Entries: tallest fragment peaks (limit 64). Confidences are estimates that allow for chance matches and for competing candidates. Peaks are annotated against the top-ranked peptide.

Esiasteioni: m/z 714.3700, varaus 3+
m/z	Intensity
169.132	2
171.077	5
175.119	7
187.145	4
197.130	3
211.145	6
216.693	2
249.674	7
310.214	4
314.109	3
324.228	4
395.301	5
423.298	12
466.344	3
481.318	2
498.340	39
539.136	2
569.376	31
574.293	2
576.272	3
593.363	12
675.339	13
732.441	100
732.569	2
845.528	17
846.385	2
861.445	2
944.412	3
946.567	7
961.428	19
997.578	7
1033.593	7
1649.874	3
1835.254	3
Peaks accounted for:
169.132  a2
175.119  y1
197.130  b2
211.145  int. PI
249.674  y4++
310.214  b3
324.228  int. PII
395.301  a4
423.298  b4
481.318  y4-NH3
498.340  y4
569.376  y5
574.293  b5
576.272  int. PIIC(+47.98)T
675.339  b6
732.441  y6
845.528  y7
944.412  b9-NH3
946.567  y8
961.428  b9
1033.593  y9
Rank 1: VPIIC(+47.98)TGNDFSTLYAPLIR (0.90)
Modified residues: trioxidation on C5
Monoisotopic mass: 2140.0874 Da
Explained intensity: 85%
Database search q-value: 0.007
Order taken from the database: V1-P2, G7-D9, P16-I18

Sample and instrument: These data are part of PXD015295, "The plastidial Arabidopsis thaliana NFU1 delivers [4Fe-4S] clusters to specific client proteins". Species of origin: Arabidopsis thaliana. The study examines which chloroplast iron-sulfur proteins receive [4Fe-4S] clusters from the Arabidopsis transfer protein NFU1. Sample details: material: seedlings; time: 14 days; extract: anti-GFP co-immunoprecipitate. The protease here was trypsin. Acquisition was done on Q Exactive. Fragment peaks have been charge-reduced to 1+ wherever their charge could be determined.